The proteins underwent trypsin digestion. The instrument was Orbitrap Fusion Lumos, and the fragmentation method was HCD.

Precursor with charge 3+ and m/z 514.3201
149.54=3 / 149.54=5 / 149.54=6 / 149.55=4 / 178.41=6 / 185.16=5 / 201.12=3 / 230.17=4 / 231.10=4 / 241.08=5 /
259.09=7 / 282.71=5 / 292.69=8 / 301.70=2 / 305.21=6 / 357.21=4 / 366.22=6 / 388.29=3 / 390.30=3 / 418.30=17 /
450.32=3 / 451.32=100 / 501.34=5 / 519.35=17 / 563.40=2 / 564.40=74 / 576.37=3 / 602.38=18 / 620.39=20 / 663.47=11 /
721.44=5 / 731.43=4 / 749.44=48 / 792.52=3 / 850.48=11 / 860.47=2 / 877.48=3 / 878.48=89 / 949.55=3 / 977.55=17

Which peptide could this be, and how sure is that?
[TMTpro]-LTTEEVIK[TMTpro] (99%)

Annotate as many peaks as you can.
231.10: int TE
241.08: int EE-H2O
259.09: int EE
282.71: y2 2+
305.21: tag ion
390.30: a1
418.30: b1
451.32: y1
501.34: b2-H2O
519.35: b2
564.40: y2
602.38: b3-H2O
620.39: b3
663.47: y3
721.44: a4
731.43: b4-H2O
749.44: b4
792.52: y4
850.48: a5
860.47: b5-H2O
878.48: b5
949.55: a6
977.55: b6

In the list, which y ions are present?
y1, y2, y3 and y4.

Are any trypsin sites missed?
No missed sites.

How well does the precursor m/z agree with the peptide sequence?
The calculated m/z comes out at 514.3196, for an error of +1.0 ppm.